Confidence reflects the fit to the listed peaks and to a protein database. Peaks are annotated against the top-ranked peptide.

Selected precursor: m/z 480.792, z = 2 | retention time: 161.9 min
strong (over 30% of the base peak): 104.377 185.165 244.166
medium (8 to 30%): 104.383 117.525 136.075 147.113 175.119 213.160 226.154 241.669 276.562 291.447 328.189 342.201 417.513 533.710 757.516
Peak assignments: 136.08 -> Imm-Y, 147.11 -> y1, 185.17 -> a2, 213.16 -> b2, 226.15 -> y2-H2O, 244.17 -> y2, 328.19 -> VLD internal, 342.20 -> LDL internal
Top candidate: LVLDLYPK (confidence 90%)
Formula: C47H77N9O12; Calculated monoisotopic mass: 959.5692 Da; Share of listed intensity explained: 61%; Bonds covered: 3 of 7; Neutral mass: 959.569 Da; Order not fixed by the main ion series: L1-V2, L3-Y6

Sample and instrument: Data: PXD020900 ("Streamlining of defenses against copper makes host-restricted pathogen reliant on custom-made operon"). Organism: Bordetella bronchiseptica. Sample conditions: material: cells; medium: Stainer-Scholte medium. The enzyme used for digestion was trypsin. Instrument used: Q Exactive.